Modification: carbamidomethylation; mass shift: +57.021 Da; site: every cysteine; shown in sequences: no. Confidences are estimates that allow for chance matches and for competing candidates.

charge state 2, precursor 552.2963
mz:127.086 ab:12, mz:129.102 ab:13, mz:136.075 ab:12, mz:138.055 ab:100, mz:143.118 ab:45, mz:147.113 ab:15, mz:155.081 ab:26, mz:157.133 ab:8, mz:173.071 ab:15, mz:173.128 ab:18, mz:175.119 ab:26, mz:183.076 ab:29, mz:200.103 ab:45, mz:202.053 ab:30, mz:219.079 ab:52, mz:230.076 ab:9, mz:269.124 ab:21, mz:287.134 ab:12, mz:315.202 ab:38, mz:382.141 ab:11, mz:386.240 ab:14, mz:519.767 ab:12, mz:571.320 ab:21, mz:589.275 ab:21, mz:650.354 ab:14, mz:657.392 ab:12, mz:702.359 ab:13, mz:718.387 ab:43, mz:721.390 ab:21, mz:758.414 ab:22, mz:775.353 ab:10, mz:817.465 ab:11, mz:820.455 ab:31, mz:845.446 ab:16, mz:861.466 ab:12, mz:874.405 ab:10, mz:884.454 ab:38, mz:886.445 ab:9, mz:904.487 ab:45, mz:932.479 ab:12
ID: AQSVFGQAPAK - 0.99
Molecular formula: C49H78N14O15 | Monoisotopic mass: 1102.5771 Da | Explained intensity: 33% | Species: Marchantia polymorpha | Observed mass: 1102.578 Da
Ion assignments: y_1-H2O at 129.102; y_1 at 147.113; b_2-NH3 at 183.076; b_2 at 200.103; b_3-H2O at 269.124; b_3 at 287.134; y_3 at 315.202; y_4 at 386.240; y_6 at 571.320; y_7 at 718.387; b_9 at 886.445; y_9 at 904.487

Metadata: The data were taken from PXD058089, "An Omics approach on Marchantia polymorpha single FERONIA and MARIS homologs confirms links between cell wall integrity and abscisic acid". Organism of origin: Marchantia polymorpha. Recorded for this sample: run type: fraction series; material: thallus with rhizoids; pooled conditions: Tak-1, Tak-2, Mpfer-1, Mpmri-1; extract: strong cation exchange fractionation; fraction: SCX fraction 5. Enzyme: trypsin. The fragmentation method was HCD, and the measurements were made on Q Exactive Plus.